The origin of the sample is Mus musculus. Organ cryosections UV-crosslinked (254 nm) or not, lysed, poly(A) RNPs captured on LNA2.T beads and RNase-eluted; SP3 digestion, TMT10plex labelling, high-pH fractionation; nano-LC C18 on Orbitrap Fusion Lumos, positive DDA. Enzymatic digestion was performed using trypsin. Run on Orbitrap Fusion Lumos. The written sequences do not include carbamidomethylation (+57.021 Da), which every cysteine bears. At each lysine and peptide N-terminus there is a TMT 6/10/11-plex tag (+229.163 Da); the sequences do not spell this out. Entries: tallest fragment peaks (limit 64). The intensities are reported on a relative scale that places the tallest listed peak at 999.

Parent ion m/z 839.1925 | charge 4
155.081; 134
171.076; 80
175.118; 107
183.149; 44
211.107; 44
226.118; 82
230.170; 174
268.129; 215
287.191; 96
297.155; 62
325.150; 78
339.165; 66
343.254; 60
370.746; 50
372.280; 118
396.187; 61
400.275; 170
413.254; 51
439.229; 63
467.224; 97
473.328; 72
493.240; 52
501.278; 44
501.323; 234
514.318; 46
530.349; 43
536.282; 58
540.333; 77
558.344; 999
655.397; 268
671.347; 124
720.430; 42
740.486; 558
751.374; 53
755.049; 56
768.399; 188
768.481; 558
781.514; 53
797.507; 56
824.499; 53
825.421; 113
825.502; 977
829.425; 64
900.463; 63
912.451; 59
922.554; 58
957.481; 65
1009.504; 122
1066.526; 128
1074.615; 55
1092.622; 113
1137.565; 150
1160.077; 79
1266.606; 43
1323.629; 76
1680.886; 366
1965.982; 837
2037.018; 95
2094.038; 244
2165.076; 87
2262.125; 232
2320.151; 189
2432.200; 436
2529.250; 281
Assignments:
- b4, 558.344
- b7, 825.502
- y19, 1965.982
- a6, 740.486
- b6, 768.481
- y25, 2432.200
- y16, 1680.886
- y26, 2529.250
- b5, 655.397
- y21, 2094.038
- b3, 501.323
- y23, 2262.125
- GPP(+15.99) internal, 268.129
- y8, 768.399
- intact tag, 230.170
- b2, 400.275
- y13, 1137.565
- GP internal, 155.081
- y12, 1066.526
- y7, 671.347
- y11, 1009.504
- a2, 372.280
- y9, 825.421
- b10, 1092.622
- y1, 175.118
- P(+15.99)GPAGA internal, 467.224
- b1, 287.191
- y20, 2037.018
- y22, 2165.076
- GPA internal, 226.118
- P(+15.99)G internal, 171.076
- y24 2+, 1160.077
- GPP(+15.99)G internal, 325.150
- b4-H2O, 540.333
- y15, 1323.629
- a3, 473.328
- P(+15.99)GPA internal, 339.165
- P(+15.99)GDKGE internal, 829.425
- y28 3+, 900.463
- PAGA internal, 297.155
- P(+15.99)GPAG internal, 396.187
- y10, 912.451
- b8, 922.554
- a7, 797.507
- b10-H2O, 1074.615
- y8-NH3, 751.374
- PP(+15.99)GPAG internal, 493.240
- y5, 501.278
- PP(+15.99) internal, 211.107
- y14, 1266.606
- a4, 530.349
Ranking: {"GLTGPIGPP(+15.99)GPAGAP(+15.99)GDKGEAGPSGPP(+15.99)GPTGAR": "more likely than not, 75%"}
Observed mass: 3352.741 Da